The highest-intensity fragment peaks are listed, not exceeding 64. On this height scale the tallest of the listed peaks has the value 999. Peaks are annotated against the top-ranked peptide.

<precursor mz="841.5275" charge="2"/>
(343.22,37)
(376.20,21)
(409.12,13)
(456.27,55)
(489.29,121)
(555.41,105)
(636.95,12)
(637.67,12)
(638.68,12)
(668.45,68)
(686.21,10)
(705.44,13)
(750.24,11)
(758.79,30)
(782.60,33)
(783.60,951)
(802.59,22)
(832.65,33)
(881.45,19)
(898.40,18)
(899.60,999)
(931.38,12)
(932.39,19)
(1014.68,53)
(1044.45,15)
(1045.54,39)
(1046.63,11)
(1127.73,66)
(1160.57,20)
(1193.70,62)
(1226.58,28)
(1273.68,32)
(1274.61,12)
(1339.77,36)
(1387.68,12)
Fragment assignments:
m/z 343.22: b1
m/z 376.20: y1
m/z 456.27: b2
m/z 489.29: y2
m/z 555.41: b3
m/z 668.45: b4
m/z 705.44: y4
m/z 783.60: b5
m/z 802.59: y5
m/z 832.65: prec-H2O++
m/z 899.60: y6
m/z 1014.68: y7
m/z 1127.73: y8
m/z 1193.70: b9
m/z 1226.58: y9
m/z 1339.77: y10
Possible identities:
  [+229.1629]-ILVLDPPTDLK[+229.1629] [almost certain, 99%]
Mods: a TMT 6/10/11-plex tag on the N-terminus and a TMT 6/10/11-plex tag on K11
Matched intensity: 89%
Cleavages seen: 9 of 10
Organism: Homo sapiens
Termini: one end was not made by the enzyme
Order not shown by the fragments: T8-D9

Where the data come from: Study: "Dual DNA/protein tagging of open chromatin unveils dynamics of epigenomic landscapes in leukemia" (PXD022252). The sample material stems from Homo sapiens. The proteins underwent trypsin digestion. For these measurements the instrument was LTQ Orbitrap and fragmentation was done by CID. Expect fragment mass errors of up to 0.5 m/z.